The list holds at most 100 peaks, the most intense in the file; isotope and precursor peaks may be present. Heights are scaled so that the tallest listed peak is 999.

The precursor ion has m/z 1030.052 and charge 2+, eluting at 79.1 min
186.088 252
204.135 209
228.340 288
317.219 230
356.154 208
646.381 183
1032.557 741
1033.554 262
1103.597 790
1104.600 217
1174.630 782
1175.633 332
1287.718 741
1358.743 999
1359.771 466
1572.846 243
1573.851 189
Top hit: GQSTIDVALAAGDTITDLLGK
Match confidence: very high
Modifications: none
Cleavages seen: 10 of 20
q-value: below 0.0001
Precursor neutral mass: 2058.089 Da
Order not fixed by the main ion series: G1-Q2, S3-I5, D6-V7, G12-I15, T16-L18, G20-K21
What each peak is: 204.135 = y2; 317.219 = y3; 646.381 = y6; 1032.557 = y10; 1103.597 = y11; 1174.630 = y12; 1287.718 = y13; 1358.743 = y14; 1572.846 = y16; 186.088 = b2; 356.154 = b4-H2O; 1033.554 = y10 iso1; 1104.600 = y11 iso1; 1175.633 = y12 iso1; 1573.851 = y16 iso1

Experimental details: Material from Caulobacter vibrioides was analysed. The sample: strain: NA1000 derivative; material: cells; extract: anti-FLAG co-immunoprecipitation after formaldehyde crosslinking. Digestion protease: trypsin. Acquisition: HCD on Q Exactive Plus.